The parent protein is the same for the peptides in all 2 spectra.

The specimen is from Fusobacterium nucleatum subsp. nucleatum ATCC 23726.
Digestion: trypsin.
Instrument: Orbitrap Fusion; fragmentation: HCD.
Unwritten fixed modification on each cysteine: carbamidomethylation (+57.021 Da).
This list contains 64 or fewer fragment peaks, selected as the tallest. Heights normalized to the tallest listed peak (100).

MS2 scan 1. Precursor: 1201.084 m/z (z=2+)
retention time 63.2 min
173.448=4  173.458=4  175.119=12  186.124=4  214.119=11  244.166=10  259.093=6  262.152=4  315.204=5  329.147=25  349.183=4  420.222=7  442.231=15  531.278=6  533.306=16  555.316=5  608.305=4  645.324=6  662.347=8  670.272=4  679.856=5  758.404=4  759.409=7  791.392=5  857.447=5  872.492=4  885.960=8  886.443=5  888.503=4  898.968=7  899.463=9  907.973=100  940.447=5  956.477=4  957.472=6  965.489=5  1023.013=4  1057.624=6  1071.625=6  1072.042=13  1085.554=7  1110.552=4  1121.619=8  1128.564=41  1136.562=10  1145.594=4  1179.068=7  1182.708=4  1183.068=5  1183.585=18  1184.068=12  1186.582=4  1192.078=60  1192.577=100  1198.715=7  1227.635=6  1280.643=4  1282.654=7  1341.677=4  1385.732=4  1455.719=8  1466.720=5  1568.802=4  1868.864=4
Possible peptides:
1. EEVNDTQLNNVPTREEIASSR (prob. 99%)
Peak labels: {"175.119": "y1", "186.124": "internal-VN-CO", "214.119": "internal-VN", "259.093": "b2", "262.152": "y2", "329.147": "internal-VND", "349.183": "y3", "420.222": "y4", "533.306": "y5", "645.324": "y6-NH3", "662.347": "y6", "670.272": "b6-H2O", "679.856": "y12(2+)", "791.392": "y7", "857.447": "y15(2+)", "898.968": "y16-H2O(2+)", "899.463": "y16-NH3(2+)", "907.973": "y16(2+)", "956.477": "y17-H2O(2+)", "965.489": "y17(2+)", "1072.042": "y19(2+)", "1128.564": "y10-NH3", "1136.562": "y20(2+)", "1145.594": "y10", "1192.078": "precursor-H2O(2+)", "1192.577": "precursor-NH3(2+)", "1227.635": "y11-NH3", "1341.677": "y12-NH3", "1455.719": "y13-NH3", "1568.802": "y14-NH3", "1868.864": "b16"}

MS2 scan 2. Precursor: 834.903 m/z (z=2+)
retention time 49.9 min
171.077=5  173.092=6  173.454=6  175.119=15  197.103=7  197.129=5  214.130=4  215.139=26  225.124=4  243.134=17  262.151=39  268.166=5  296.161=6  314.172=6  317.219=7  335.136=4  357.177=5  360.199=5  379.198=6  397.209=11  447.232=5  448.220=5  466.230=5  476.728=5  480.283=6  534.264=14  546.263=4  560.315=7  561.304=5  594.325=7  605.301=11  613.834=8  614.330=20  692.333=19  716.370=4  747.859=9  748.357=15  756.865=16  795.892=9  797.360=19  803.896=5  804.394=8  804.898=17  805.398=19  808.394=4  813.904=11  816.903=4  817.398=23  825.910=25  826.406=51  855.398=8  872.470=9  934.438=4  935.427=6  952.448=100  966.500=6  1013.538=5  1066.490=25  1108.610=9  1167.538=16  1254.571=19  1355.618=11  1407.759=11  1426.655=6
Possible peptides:
1. ELATSTNPYSASSNAR (prob. 90%)
Peak labels: {"173.092": "internal-AT", "175.119": "y1", "215.139": "a2", "225.124": "b2-H2O", "243.134": "b2", "296.161": "b3-H2O", "314.172": "b3", "360.199": "y3", "397.209": "b4-H2O", "447.232": "y4", "476.728": "y9(2+)", "534.264": "y5", "605.301": "y6", "692.333": "y7", "855.398": "y8", "934.438": "y9-H2O", "935.427": "y9-NH3", "952.448": "y9", "1066.490": "y10", "1167.538": "y11", "1254.571": "y12", "1355.618": "y13", "1426.655": "y14"}

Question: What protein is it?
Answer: Autotransporter domain-containing protein (HMPREF0397_1414, D5RDX9).